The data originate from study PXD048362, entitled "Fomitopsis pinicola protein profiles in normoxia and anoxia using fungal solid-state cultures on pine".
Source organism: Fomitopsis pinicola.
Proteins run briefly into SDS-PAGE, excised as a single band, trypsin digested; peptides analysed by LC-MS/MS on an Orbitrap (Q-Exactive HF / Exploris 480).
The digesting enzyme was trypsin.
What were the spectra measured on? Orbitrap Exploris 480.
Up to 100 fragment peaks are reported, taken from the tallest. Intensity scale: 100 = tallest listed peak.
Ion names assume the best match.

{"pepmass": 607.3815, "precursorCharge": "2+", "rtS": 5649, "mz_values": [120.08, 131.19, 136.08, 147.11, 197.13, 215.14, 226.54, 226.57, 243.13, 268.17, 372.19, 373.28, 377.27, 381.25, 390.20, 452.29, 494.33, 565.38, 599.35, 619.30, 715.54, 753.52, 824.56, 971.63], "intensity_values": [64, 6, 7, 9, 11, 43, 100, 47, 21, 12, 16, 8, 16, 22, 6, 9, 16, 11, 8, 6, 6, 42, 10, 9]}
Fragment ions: y1 +K at 147.11, y3 +II at 373.28, y7 at 753.52, y7^2 at 377.27, y8 +A at 824.56, y9 +F at 971.63, b2 +EL at 243.13, b3 +F at 390.20, b3-18 at 372.19, a2 at 215.14, PV internal at 197.13, APV internal at 268.17, PVAL internal at 381.25, PVALI internal at 494.33, imm. F at 120.08
Suggested sequence: ELFAPVALIIK
Probability correct: 99%
Elemental formula: C60H100N12O14
Calculated mass: 1212.7482 Da
Matched intensity: 61%
Bonds covered: 5 of 10
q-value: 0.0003